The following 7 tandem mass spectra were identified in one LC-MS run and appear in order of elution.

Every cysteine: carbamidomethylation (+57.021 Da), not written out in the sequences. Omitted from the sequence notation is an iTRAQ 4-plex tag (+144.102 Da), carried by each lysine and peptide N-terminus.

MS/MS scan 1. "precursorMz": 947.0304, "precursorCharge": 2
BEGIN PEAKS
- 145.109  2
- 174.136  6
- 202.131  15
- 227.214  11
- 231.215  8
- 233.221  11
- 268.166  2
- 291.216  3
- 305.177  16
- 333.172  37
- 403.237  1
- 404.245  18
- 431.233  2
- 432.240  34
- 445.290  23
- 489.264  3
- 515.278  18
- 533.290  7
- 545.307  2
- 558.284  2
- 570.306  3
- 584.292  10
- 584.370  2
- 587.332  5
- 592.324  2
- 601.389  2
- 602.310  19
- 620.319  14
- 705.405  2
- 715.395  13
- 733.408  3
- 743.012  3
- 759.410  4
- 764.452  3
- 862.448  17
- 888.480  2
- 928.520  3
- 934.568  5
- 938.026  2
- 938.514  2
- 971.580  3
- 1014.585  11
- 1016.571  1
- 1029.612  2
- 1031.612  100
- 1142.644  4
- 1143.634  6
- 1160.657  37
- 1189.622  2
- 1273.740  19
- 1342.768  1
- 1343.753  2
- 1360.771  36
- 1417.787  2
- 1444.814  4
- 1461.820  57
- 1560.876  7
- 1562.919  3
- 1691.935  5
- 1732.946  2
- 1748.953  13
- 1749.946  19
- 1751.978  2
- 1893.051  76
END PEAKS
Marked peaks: 291.216 = y1 +K | 445.290 = y3 +PG | 601.389 = y4 +R | 764.452 = y5 +Y | 934.568 = y7 +GL | 1031.612 = y8 +P | 1160.657 = y9 +E | 1273.740 = y10 +I | 1360.771 = y11 +S | 1461.820 = y12 +T | 1560.876 = y13 +V | 1691.935 = y14 +M | 202.131 = b1 +G | 333.172 = b2 +M | 432.240 = b3 +V | 533.290 = b4 +T | 620.319 = b5 +S | 733.408 = b6 +I | 862.448 = b7 +E | 584.370 = y4-NH3 | 1014.585 = y8-NH3 | 1142.644 = y9-H2O | 1143.634 = y9-NH3 | 1342.768 = y11-H2O | 1343.753 = y11-NH3 | 515.278 = b4-H2O | 602.310 = b5-H2O | 715.395 = b6-H2O | 174.136 = a1 | 305.177 = a2 | 404.245 = a3 | 592.324 = a5 | 705.405 = a6 | 938.026 = precursor-H2O^2 | 938.514 = precursor-NH3^2 | 1893.051 = precursor | 268.166 = int PGL | 587.332 = int PGLYR | 145.109 = whole tag
Putative peptide: GMVTSIEPGLYRPGK, near certain

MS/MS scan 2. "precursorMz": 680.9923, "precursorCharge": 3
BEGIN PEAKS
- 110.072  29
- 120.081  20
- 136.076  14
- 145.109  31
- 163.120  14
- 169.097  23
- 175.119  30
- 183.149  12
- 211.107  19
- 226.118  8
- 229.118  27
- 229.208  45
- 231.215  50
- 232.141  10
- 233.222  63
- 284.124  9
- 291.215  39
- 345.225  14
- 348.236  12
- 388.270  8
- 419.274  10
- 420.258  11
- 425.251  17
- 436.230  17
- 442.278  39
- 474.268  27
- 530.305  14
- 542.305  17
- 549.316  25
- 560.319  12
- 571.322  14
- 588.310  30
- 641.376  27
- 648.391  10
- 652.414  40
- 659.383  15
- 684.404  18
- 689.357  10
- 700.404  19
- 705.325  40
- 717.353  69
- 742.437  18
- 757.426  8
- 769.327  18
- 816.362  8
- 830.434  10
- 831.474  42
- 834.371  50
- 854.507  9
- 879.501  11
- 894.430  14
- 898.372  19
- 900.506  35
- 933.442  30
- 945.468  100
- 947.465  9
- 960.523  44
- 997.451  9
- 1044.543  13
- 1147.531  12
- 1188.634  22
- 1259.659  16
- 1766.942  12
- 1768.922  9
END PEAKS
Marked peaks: 175.119 = y1 +R | 769.327 = y6 | 898.372 = y7 +E | 232.141 = b1 +S | 345.225 = b2 +L | 474.268 = b3 +E | 588.310 = b4 +N | 717.353 = b5 +E | 830.434 = b6 +L | 945.468 = b7 +D | 834.371 = y7-CH4SO | 933.442 = y8-CH4SO | 1147.531 = y10-CH4SO | 560.319 = a4 | 689.357 = a5 | 120.081 = immonium F | 145.109 = whole tag
Putative peptide: SLENELDVVEGM[Oxidation]QFDR, near certain

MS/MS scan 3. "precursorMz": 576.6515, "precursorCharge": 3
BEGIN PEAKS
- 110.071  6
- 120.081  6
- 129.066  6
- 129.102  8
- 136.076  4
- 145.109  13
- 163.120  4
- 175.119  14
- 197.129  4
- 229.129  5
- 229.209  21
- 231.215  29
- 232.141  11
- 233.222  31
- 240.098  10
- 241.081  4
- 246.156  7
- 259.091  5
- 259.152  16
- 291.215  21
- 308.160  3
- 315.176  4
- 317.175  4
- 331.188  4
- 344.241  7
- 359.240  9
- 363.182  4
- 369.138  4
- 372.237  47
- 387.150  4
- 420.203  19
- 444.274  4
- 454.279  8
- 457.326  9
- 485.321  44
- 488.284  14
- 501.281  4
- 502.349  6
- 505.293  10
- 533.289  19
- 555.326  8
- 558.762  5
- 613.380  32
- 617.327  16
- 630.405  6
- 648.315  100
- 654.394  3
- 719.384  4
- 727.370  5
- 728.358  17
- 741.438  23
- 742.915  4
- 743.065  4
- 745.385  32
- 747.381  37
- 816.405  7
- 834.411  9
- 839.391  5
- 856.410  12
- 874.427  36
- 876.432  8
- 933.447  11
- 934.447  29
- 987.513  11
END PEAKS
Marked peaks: 175.119 = y1 +R | 246.156 = y2 +A | 359.240 = y3 +I | 488.284 = y4 +E | 617.327 = y5 +E | 745.385 = y6 +Q | 874.427 = y7 +E | 987.513 = y8 +L | 259.152 = b1 +N | 372.237 = b2 +L | 485.321 = b3 +I | 613.380 = b4 +Q | 741.438 = b5 +Q | 229.129 = y2-NH3 | 727.370 = y6-H2O | 728.358 = y6-NH3 | 856.410 = y7-H2O | 344.241 = a2 | 457.326 = a3 | 241.081 = int EE-H2O | 259.091 = int EE | 369.138 = int EQE-H2O | 387.150 = int EQE | 145.109 = whole tag
Putative peptide: NLIQQLEQEEIAR, near certain
Further peaks fit a co-eluting peptide: SMGLDVEGVV, charge 2, m/z 575.30; its peaks: 363.182 = b2 | 420.203 = b3 | 533.289 = b4 | 648.315 = b5 | 747.381 = b6 | 876.432 = b7 | 933.447 = b8

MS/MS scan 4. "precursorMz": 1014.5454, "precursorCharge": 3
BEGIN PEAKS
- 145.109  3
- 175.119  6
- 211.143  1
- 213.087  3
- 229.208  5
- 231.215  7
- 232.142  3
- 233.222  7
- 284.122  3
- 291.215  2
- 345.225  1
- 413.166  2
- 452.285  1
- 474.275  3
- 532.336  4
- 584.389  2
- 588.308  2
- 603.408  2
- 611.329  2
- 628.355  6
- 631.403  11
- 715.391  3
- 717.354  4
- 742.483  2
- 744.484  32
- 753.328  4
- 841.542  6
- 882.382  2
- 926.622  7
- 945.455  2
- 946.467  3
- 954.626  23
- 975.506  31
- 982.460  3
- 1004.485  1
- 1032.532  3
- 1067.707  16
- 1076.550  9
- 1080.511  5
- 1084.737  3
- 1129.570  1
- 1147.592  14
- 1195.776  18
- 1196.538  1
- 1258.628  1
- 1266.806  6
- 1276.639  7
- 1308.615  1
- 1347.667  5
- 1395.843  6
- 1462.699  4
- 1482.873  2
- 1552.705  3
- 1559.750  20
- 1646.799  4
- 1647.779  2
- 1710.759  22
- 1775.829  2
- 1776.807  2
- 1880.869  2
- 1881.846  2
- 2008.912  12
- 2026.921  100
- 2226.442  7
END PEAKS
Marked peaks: 175.119 = y1 +R | 345.225 = y3 +GI | 628.355 = y5 +PW | 715.391 = y6 +S | 975.506 = y8 +PY | 1076.550 = y9 +T | 1147.592 = y10 +A | 1276.639 = y11 +E | 1347.667 = y12 +A | 1462.699 = y13 +D | 1559.750 = y14 +P | 1646.799 = y15 +S | 1775.829 = y16 +E | 532.336 = b2 +DK | 631.403 = b3 +V | 744.484 = b4 +L | 841.542 = b5 +P | 954.626 = b6 +L | 1067.707 = b7 +L | 1195.776 = b8 +Q | 1266.806 = b9 +A | 1395.843 = b10 +E | 1482.873 = b11 +S | 611.329 = y5-NH3 | 1129.570 = y10-H2O | 1258.628 = y11-H2O | 232.142 = a1 | 603.408 = a3 | 211.143 = int LP | 213.087 = int PD | 284.122 = int PDA | 413.166 = int PDAE | 452.285 = int PLLQ | 145.109 = whole tag
Putative peptide: DKVLPLLQAESPDAEATPYSPWGIR, near certain
Further peaks fit a co-eluting peptide: SLENELDVVEGMQFDR, charge 2, m/z 1012.99; its peaks: 588.308 = b4 | 717.354 = b5 | 882.382 = y7 | 1080.511 = y9

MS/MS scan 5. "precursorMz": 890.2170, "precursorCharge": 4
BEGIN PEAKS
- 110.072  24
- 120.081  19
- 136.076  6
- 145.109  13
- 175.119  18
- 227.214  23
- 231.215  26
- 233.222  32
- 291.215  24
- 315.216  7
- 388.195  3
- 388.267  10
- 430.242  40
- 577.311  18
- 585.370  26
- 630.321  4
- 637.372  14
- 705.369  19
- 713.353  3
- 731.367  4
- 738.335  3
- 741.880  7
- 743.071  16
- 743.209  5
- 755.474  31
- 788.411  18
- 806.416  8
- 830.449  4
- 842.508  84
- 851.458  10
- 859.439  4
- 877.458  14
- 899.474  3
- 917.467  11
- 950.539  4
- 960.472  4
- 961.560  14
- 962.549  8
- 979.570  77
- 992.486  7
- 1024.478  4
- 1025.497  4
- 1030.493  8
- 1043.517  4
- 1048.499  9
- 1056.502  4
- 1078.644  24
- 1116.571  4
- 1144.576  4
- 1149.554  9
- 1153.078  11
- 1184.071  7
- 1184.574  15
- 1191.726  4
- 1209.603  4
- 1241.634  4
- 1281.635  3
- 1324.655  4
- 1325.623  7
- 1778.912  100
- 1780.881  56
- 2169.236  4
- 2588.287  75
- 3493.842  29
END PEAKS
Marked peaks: 175.119 = y1 +R | 585.370 = y5 | 755.474 = y7 +GL | 842.508 = y8 +S | 979.570 = y9 +H | 1078.644 = y10 +V | 1191.726 = y11 +I | 315.216 = b2 +GL | 430.242 = b3 +D | 577.311 = b4 +F | 705.369 = b5 +Q | 806.416 = b6 +T | 877.458 = b7 +A | 1024.478 = b8 +M[Oxidation] | 1056.502 = b16^2 | 1184.071 = b19^2 +IAA | 961.560 = y9-H2O | 962.549 = y9-NH3 | 788.411 = b6-H2O | 859.439 = b7-H2O | 1281.635 = b21-NH3^2 | 110.072 = immonium H | 120.081 = immonium F | 145.109 = whole tag | 1184.574 = b19^2 iso1
Putative peptide: GLDFQTAM[Oxidation]QEEEGNKEIAAIVHSGLPTLVR, near certain

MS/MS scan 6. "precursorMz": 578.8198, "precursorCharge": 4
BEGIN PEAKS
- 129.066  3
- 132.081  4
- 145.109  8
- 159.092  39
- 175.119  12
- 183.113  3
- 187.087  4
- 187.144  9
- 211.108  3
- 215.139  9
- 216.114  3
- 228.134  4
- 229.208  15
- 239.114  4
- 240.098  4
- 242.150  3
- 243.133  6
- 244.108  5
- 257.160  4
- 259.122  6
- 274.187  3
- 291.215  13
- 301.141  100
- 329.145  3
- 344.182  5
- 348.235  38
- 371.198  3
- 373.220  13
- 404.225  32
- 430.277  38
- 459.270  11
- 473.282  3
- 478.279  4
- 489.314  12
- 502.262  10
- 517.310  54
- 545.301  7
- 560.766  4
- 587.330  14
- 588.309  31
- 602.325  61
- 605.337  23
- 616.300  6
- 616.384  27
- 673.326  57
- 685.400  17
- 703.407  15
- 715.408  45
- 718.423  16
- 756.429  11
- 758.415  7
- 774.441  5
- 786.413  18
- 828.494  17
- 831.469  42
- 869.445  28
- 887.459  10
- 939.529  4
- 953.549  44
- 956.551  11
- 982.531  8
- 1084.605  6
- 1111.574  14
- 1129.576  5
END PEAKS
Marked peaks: 175.119 = y1 +R | 274.187 = y2 +V | 430.277 = y4 +GV | 545.301 = y5 +D | 602.325 = y6 +G | 715.408 = y7 +L | 828.494 = y8 +L | 956.551 = y9 +Q | 1084.605 = y10 +Q | 373.220 = b2 +LD | 502.262 = b3 +E | 616.300 = b4 +N | 673.326 = b5 +G | 786.413 = b6 +L | 887.459 = b7 +T | 1129.576 = b9 +LE | 257.160 = y2-NH3 | 939.529 = y9-NH3 | 869.445 = b7-H2O | 982.531 = b8-H2O | 1111.574 = b9-H2O | 588.309 = a4 | 758.415 = a6 | 329.145 = int GDGV | 344.182 = int TLE | 145.109 = whole tag
Putative peptide: LDENGLTLEVQQLLGDGVVR, near certain
Further peaks fit a co-eluting peptide: TSALVSAGWLQEGK, charge 3, m/z 578.99; its peaks: 291.215 = y1 | 348.235 = y2 | 404.225 = b3 | 517.310 = b4 | 605.337 = y4 | 703.407 = b6 | 718.423 = y5 | 774.441 = b7 | 831.469 = b8

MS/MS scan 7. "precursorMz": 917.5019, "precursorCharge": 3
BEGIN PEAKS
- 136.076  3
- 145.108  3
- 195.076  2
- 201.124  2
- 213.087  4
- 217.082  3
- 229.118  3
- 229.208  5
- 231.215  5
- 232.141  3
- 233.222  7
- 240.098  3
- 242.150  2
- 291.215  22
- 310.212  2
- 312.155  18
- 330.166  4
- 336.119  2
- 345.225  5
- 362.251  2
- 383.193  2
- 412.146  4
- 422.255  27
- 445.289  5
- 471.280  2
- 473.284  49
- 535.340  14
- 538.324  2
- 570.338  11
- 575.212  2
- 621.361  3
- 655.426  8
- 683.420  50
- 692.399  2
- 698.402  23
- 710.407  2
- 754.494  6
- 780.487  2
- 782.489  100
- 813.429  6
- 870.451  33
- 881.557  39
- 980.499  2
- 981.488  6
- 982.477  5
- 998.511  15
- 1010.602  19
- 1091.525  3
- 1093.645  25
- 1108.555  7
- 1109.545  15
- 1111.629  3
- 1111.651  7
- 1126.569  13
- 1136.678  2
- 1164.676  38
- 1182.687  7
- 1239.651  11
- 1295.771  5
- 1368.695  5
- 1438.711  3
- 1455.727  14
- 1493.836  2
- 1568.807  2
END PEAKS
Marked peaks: 291.215 = y1 +K | 422.255 = y2 +M | 535.340 = y3 +L | 698.402 = y4 +Y | 813.429 = y5 +D | 870.451 = y6 +G | 998.511 = y7 +Q | 1126.569 = y8 +Q | 1239.651 = y9 +I | 1368.695 = y10 +E | 1455.727 = y11 +S | 1568.807 = y12 +I | 232.141 = b1 +S | 345.225 = b2 +I | 473.284 = b3 +Q | 570.338 = b4 +P | 683.420 = b5 +L | 782.489 = b6 +V | 881.557 = b7 +V | 1010.602 = b8 +E | 1111.651 = b9 +T | 1182.687 = b10 +A | 1295.771 = b11 +I | 980.499 = y7-H2O | 981.488 = y7-NH3 | 1108.555 = y8-H2O | 1109.545 = y8-NH3 | 1438.711 = y11-NH3 | 1093.645 = b9-H2O | 1164.676 = b10-H2O | 1493.836 = b13-H2O | 445.289 = a3 | 655.426 = a5 | 754.494 = a6 | 201.124 = int IS | 217.082 = int SE | 229.118 = int VE | 242.150 = int IQ | 310.212 = int PLV | 312.155 = int VET-H2O | 330.166 = int VET | 336.119 = int GDY | 538.324 = int PLVVE | 136.076 = immonium Y | 145.108 = whole tag
Putative peptide: SIQPLVVETAISEIQQGDYLMK, near certain

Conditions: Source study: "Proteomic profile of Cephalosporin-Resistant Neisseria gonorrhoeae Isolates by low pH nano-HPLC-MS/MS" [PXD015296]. The sample is from Neisseria gonorrhoeae. The sample: material: cells; medium: GC agar; time: 20 h growth; extract: whole-cell lysate, tryptic peptides; itraq channels: reference strain ATCC 49226 (114) and three cephalosporin-resistant clinical isolates (115, 116, 117). Proteins were subjected to digestion with trypsin. Data were collected on Q Exactive.